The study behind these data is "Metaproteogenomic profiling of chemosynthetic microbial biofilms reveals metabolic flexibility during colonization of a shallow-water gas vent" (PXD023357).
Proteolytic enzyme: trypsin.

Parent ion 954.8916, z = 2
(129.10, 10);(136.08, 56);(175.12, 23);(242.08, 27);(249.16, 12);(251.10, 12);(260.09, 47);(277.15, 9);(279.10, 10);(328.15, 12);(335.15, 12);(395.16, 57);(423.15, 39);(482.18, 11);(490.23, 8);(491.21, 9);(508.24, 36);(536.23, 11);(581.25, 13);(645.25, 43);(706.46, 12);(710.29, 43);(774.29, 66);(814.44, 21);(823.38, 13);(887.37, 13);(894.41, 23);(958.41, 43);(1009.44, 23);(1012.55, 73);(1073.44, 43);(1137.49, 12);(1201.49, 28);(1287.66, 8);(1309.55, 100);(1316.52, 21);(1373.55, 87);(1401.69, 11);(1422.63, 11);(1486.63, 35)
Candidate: GSDYLGDQDAIEFM[Dioxidation]C[Carbamidomethyl]R (good, 90%)
Elemental formula: C78H117N21O31S2
Calculated mass: 1907.7666 Da
Mass error: +1.1 ppm
Matched intensity: 64%
Cleavages seen: 12 of 15
Neutral mass: 1907.769 Da
Order not shown by the fragments: G1-D3, F13-M14
Annotated peaks: 136.08 [Imm-Y], 175.12 [y1+], 242.08 [b3-H2O+], 249.16 [int. YL-CO], 251.10 [int. DY-CO], 260.09 [b3+], 277.15 [int. YL], 279.10 [int. DY], 335.15 [y2+], 395.16 [a4+], 423.15 [b4+], 508.24 [a5+], 536.23 [b5+], 645.25 [y4+], 774.29 [y5+], 887.37 [y6+], 958.41 [y7+], 1073.44 [y8+], 1201.49 [y9+], 1316.52 [y10+], 1373.55 [y11+], 1486.63 [y12+]